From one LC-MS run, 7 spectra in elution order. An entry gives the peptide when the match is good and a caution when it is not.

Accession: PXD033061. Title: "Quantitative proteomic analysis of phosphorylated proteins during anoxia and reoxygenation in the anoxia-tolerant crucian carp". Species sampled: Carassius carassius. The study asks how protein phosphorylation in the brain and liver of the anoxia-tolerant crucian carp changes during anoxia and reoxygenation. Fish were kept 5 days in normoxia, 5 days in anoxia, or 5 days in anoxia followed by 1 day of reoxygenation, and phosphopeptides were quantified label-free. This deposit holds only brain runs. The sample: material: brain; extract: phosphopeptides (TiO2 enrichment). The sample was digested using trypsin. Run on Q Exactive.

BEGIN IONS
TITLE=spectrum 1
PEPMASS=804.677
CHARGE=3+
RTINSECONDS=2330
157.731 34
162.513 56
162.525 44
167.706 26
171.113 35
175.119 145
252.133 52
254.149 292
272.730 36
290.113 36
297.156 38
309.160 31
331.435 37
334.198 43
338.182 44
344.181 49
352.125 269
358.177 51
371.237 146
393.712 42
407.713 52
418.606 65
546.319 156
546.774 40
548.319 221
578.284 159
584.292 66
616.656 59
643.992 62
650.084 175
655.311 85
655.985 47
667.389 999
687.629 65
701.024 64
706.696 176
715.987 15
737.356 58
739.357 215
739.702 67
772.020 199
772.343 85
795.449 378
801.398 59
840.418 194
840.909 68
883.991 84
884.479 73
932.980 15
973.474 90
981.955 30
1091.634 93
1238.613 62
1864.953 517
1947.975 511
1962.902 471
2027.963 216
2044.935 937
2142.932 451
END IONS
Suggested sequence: AVT[Phospho]PASS[Phospho]AKT[Phospho]S[Phospho]PAKQPAQPVR
Certainty: very weak, 25%
Lower-ranked matches: AVT[Phospho]PAS[Phospho]S[Phospho]AKTS[Phospho]PAKQPAQPVR, very weak, 25%; AVT[Phospho]PAS[Phospho]SAKT[Phospho]S[Phospho]PAKQPAQPVR, very weak, 25%; AVT[Phospho]PAS[Phospho]S[Phospho]AKT[Phospho]SPAKQPAQPVR, very weak, 10%
Explained peaks for the leading candidate: b2 (171.11), y1 (175.12), b3-98 (254.15), int. QPA (297.16), y6^2 (334.20), b3 (352.13), y3 (371.24), y10^2 (546.32), y6 (667.39), p-98^3 (772.02), y7 (795.45), y18-98^2 (981.96), y10 (1091.63)

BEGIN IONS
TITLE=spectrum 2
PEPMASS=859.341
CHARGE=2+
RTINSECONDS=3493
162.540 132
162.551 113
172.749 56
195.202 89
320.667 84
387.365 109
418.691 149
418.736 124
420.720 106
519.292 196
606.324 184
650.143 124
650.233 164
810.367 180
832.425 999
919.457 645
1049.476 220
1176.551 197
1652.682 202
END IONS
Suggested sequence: MS[Phospho]NEQESPESPFQK
Certainty: strong, 90%
Termini: one end was not made by the enzyme
Stretches of unproven order: M1-E4, Q5-E6, P8-E9, P11-K14
Explained peaks: y4 (519.29), y5 (606.32), y7 (832.43), y8 (919.46), y10 (1176.55)

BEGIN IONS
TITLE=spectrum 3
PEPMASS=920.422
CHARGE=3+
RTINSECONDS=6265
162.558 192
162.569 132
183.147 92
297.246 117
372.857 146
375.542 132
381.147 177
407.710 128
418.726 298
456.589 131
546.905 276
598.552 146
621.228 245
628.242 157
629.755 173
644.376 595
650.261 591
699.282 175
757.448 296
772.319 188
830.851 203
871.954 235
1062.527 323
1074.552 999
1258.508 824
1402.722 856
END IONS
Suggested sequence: DGAHVYENENEVGDGVDAMINQGVVK
Certainty: strong, 90%
Termini: one end was not made by the enzyme
Stretches of unproven order: D1-H4, V5-E7, N8-E11, G13-V16, D17-M19, N21-K26
Explained peaks: b4 (381.15), b11-17^2 (621.23), b11^2 (629.76), y6 (644.38), b13-17^2 (699.28), y7 (757.45), b7 (772.32), y10 (1074.55), b11 (1258.51), y14 (1402.72)

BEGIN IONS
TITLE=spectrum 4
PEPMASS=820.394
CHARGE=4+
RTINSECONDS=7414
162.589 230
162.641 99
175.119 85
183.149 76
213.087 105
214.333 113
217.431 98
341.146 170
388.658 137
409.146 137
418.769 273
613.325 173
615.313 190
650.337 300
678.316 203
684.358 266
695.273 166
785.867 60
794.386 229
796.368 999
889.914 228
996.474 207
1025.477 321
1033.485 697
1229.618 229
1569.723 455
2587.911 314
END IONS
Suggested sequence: IPHLQYEVGSYDVSVPDQPVSFDAIHGMR with a sodium ion in place of a proton (+21.982 Da); the site is not settled
Certainty: weak, 40%
Lower-ranked matches: none of these, weak, 60%
Explained peaks: y1 (175.12), a2 (183.15), y5 (613.33), y11^2 (615.31), y6 (684.36), b14-18^2 (785.87), y14^2 (796.37), y18^2 (996.47), b18^2 (1025.48), y9 (1033.49), y11 (1229.62)

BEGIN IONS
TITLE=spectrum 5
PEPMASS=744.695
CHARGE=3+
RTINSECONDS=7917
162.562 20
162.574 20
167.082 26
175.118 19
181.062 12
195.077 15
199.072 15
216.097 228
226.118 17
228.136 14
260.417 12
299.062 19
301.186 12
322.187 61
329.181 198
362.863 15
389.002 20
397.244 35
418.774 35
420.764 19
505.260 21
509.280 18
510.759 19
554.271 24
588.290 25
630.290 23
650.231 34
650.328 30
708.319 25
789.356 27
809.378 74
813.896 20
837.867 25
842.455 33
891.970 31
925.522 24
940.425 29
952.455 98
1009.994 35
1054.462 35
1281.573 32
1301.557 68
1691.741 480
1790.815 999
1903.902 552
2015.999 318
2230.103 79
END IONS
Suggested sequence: no peptide assigned

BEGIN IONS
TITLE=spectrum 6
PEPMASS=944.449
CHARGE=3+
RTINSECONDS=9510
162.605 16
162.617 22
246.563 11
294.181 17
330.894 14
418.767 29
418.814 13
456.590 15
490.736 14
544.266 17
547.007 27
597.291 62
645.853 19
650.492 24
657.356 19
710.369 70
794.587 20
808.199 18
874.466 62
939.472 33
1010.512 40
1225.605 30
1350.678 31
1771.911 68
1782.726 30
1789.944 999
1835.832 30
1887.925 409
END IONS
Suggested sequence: SSAGLQLSAAS[Phospho]PDLDLSQATQLSSEFK
Certainty: moderate, 70%
Lower-ranked matches: SSAGLQLS[Phospho]AASPDLDLSQATQLSSEFK, very weak, 15%
Explained peaks for the leading candidate: y2 (294.18), b6 (544.27), y5 (597.29), b7 (657.36), y6 (710.37), y8 (939.47), y9 (1010.51), y11 (1225.61)

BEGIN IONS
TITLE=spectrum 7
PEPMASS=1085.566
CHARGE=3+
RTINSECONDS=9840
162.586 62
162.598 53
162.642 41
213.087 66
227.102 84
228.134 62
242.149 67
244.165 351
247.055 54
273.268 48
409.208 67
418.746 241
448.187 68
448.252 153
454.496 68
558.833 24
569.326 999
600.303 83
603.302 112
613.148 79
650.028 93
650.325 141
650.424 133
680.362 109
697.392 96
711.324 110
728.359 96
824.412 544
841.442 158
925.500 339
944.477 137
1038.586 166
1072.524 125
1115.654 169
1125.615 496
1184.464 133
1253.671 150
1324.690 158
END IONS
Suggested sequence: no confident match